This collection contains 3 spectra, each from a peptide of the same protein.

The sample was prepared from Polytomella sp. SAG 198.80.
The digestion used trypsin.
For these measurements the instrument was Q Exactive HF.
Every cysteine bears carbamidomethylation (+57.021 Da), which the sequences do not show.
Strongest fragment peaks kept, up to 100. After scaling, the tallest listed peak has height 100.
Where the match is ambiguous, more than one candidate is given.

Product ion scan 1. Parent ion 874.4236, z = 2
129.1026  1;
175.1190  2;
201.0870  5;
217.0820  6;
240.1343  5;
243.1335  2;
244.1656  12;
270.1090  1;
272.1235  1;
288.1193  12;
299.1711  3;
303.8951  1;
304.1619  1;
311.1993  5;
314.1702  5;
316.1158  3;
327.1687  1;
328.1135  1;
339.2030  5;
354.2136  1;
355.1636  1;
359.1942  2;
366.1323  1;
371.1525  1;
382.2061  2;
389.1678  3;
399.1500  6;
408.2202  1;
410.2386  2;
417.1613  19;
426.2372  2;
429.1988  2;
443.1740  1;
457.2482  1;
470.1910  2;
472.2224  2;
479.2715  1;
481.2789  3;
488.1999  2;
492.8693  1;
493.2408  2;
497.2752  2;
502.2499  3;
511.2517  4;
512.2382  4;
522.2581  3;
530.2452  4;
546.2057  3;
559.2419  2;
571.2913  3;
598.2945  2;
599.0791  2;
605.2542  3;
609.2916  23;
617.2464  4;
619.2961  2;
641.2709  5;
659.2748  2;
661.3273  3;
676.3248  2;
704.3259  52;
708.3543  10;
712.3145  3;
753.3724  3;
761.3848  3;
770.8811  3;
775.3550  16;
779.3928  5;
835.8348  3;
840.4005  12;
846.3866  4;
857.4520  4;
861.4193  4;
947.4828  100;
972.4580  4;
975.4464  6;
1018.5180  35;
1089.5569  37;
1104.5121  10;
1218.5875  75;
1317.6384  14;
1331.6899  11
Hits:
#1 TDAEIEAAPAAVSYDPK (99%)
Identified fragments: 244.1656 = y2, 359.1942 = y3, 522.2581 = y4, 609.2916 = y5, 708.3543 = y6, 779.3928 = y7, 947.4828 = y9, 1018.5180 = y10, 1089.5569 = y11, 1331.6899 = y13, 217.0820 = b2, 288.1193 = b3, 417.1613 = b4, 530.2452 = b5, 129.1026 = y1-H2O, 761.3848 = y7-H2O, 270.1090 = b3-H2O, 399.1500 = b4-H2O, 512.2382 = b5-H2O, 641.2709 = b6-H2O, 712.3145 = b7-H2O, 389.1678 = a4, 502.2499 = a5, 201.0870 = int. AE, 240.1343 = int. AAP, 243.1335 = int. EI, 272.1235 = int. EAA, 314.1702 = int. AEI, 316.1158 = int. DAE, 339.2030 = int. PAAV, 366.1323 = int. SYD, 426.2372 = int. PAAVS, 429.1988 = int. DAEI

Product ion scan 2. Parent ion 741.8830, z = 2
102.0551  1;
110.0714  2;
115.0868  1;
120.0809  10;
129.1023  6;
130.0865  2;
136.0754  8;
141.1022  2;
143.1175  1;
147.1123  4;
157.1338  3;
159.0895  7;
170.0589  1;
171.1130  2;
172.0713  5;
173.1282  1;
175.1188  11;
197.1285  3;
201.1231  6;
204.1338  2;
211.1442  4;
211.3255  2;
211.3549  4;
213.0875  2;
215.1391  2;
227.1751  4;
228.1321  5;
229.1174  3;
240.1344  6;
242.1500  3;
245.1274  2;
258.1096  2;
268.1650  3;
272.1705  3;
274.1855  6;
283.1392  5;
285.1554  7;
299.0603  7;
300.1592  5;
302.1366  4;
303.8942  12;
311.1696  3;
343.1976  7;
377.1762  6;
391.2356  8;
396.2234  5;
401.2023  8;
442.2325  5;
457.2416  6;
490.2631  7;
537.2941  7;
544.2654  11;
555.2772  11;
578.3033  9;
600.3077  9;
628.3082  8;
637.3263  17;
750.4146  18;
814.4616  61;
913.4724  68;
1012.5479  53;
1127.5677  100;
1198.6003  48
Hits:
#1 GNLADVYLFISDR (99%)
Identified fragments: 175.1188 = y1, 377.1762 = y3, 490.2631 = y4, 637.3263 = y5, 750.4146 = y6, 913.4724 = y7, 457.2416 = y7²⁺, 1012.5479 = y8, 1127.5677 = y9, 1198.6003 = y10, 172.0713 = b2, 285.1554 = b3, 555.2772 = y9-H2O²⁺, 173.1282 = int. IS-CO, 201.1231 = int. IS, 228.1321 = int. NL, 120.0809 = imm F, 136.0754 = imm Y

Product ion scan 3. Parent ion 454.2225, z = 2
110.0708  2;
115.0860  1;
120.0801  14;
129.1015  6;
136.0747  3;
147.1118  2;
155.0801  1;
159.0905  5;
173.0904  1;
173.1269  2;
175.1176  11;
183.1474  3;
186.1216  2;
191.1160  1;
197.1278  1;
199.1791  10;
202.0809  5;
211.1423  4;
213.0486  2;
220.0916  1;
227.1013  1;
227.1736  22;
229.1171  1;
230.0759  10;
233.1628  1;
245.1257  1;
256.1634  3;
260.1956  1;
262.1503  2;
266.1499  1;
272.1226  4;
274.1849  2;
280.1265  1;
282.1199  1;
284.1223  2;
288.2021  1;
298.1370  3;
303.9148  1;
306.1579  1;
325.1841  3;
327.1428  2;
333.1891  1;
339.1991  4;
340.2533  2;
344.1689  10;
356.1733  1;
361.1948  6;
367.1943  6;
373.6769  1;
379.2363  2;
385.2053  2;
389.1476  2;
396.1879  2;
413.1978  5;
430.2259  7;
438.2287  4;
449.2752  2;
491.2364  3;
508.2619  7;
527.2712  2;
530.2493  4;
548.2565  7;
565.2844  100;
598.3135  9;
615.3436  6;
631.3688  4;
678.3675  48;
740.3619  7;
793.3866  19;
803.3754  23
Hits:
#1 NDIGFWR (99%)
Identified fragments: 175.1176 = y1, 361.1948 = y2, 508.2619 = y3, 565.2844 = y4, 678.3675 = y5, 793.3866 = y6, 230.0759 = b2, 344.1689 = y2-NH3, 491.2364 = y3-NH3, 548.2565 = y4-NH3, 213.0486 = b2-NH3, 202.0809 = a2, 229.1171 = int. DI, 120.0801 = imm F, 159.0905 = imm W

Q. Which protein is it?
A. Cleft lip and palate associated transmembrane protein (PPAR00522_LOCUS17944, A0A7S0YSI7, Polytomella parva).

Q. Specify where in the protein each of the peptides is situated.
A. GNLADVYLFISDR (80-92), TDAEIEAAPAAVSYDPK (189-205), NDIGFWR (347-353).

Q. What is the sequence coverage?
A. A total of 37 of 620 residues (6%).